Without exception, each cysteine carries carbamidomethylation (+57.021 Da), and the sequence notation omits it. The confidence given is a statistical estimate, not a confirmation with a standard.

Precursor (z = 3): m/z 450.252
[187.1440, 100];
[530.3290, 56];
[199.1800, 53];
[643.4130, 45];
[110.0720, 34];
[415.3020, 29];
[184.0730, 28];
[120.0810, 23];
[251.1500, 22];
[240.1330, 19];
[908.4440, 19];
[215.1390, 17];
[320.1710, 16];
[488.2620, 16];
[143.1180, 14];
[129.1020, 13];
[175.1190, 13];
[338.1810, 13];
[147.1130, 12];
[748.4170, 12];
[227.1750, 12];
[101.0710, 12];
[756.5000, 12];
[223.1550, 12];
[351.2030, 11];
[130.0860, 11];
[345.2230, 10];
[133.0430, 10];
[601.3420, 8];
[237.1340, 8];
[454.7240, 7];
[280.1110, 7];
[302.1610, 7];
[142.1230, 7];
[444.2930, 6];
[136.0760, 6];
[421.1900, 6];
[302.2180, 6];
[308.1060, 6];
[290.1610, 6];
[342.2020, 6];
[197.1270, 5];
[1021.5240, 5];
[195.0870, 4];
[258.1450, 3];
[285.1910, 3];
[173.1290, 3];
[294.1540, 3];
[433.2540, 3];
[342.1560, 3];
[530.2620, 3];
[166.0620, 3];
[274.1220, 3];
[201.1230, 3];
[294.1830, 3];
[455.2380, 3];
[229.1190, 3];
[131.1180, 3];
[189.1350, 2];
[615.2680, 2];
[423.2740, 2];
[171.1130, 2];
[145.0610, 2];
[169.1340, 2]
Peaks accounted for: 147.1130 y1 | 294.1830 y2 | 351.2030 y3 | 488.2620 y4 | 908.4440 y7 | 454.7240 y7++ | 1021.5240 y8 | 215.1390 b2 | 601.3420 b5 | 748.4170 b6 | 129.1020 y1-H2O | 130.0860 y1-NH3 | 197.1270 b2-H2O | 187.1440 a2 | 342.1560 internal HGF | 421.1900 internal LCF | 455.2380 internal FIHG | 110.0720 Imm-H | 120.0810 Imm-F | 133.0430 Imm-C(cam)
Putative peptide: TLLLCFIHGFK
Confidence: confident, 99%
Molecular formula: C65H101N15O14S
Cleavages seen: 9 of 10
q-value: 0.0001
Precursor neutral mass: 1347.734 Da
Order not fixed by the main ion series: T1-L2

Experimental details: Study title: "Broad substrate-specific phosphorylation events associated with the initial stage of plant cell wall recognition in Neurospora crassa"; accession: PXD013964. Species of origin: Neurospora crassa. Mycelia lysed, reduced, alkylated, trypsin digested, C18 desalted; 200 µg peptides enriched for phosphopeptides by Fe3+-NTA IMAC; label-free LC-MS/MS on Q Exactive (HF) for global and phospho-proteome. Recorded for this sample: strain: FGSC 2489; genotype: wild type; medium: Vogel's salts, pre-grown on 2% sucrose; treatment: glucomannodextrins; dose: 2 mM; time: 2 minute. Digestion enzyme: trypsin.